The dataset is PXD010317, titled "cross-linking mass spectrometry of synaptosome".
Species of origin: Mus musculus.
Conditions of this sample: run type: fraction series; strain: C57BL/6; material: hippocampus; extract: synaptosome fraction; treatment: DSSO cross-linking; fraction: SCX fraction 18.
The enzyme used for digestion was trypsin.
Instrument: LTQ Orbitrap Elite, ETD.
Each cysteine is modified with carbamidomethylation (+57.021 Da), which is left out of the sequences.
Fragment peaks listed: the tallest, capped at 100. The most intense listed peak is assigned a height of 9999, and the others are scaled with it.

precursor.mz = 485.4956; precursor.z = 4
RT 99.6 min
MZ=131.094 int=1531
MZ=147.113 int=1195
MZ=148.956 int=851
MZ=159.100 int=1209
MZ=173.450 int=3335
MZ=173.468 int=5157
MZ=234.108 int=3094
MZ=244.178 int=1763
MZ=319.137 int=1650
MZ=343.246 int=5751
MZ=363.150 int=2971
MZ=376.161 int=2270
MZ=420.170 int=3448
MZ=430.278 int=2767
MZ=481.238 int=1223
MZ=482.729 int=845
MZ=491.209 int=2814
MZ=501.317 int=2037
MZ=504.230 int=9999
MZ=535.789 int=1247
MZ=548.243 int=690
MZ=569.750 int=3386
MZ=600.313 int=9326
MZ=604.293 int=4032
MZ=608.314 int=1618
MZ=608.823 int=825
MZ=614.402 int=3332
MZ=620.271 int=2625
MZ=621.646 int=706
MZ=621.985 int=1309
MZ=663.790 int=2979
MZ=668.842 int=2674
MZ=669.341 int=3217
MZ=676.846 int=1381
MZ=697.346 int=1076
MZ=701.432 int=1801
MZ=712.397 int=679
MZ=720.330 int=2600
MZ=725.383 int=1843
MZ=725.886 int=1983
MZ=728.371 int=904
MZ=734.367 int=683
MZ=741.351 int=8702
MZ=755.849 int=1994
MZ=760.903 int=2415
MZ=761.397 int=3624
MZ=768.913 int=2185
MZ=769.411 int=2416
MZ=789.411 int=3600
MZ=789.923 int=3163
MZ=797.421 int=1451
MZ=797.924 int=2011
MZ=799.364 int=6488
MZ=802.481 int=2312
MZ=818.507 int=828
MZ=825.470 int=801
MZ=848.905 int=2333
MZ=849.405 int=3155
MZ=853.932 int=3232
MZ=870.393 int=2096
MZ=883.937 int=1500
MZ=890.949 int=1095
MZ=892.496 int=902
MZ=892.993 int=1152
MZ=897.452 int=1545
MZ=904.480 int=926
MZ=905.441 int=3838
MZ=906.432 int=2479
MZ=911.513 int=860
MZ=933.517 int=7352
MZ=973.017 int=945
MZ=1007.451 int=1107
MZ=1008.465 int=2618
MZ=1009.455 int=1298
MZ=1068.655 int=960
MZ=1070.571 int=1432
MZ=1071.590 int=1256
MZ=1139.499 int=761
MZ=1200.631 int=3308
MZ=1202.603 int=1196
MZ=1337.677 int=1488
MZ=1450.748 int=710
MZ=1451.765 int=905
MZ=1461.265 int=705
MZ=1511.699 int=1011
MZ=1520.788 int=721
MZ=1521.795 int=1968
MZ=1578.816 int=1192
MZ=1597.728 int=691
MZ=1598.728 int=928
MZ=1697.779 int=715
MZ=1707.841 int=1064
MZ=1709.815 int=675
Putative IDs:
1. ESEGALHEHMTSLASVLK (confidence 0.99)
Matched intensity: 69%
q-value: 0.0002
Protein match: E3 ubiquitin-protein ligase ARIH2 (Arih2, Q9Z1K6)
Residues: 67-84
Species: Mus musculus
Observed mass: 1937.953 Da
Order not shown by the fragments: none
Assigned peaks: 147.113 y(1) +K, 131.094 z(1) +K, 244.178 z(2) +L, 343.246 z(3) +V, 430.278 z(4) +S, 501.317 z(5) +A, 614.402 z(6) +L, 701.432 z(7) +S, 802.481 z(8) +T, 933.517 z(9) +M, 1070.571 z(10) +H, 535.789 z(10)²⁺, 600.313 z(11)²⁺ +E, 668.842 z(12)²⁺ +H, 725.383 z(13)²⁺ +L, 1520.788 z(14) +A, 760.903 z(14)²⁺, 789.411 z(15)²⁺ +G, 853.932 z(16)²⁺ +E, 897.452 z(17)²⁺ +S, 234.108 c(2) +ES, 363.150 c(3) +E, 420.170 c(4) +G, 491.209 c(5) +A, 604.293 c(6) +L, 741.351 c(7) +H, 870.393 c(8) +E, 1007.451 c(9) +H, 504.230 c(9)²⁺, 569.750 c(10)²⁺ +M, 620.271 c(11)²⁺ +T, 663.790 c(12)²⁺ +S, 720.330 c(13)²⁺ +L, 755.849 c(14)²⁺ +A, 1597.728 c(15) +S, 799.364 c(15)²⁺, 848.905 c(16)²⁺ +V, 905.441 c(17)²⁺ +L, 1071.590 z(10)+H, 1200.631 z(11)+H, 1337.677 z(12)+H, 669.341 z(12)²⁺ 13C, 725.886 z(13)²⁺ 13C, 761.397 z(14)²⁺ 13C, 849.405 c(16)²⁺ 13C, 1598.728 c(15) 13C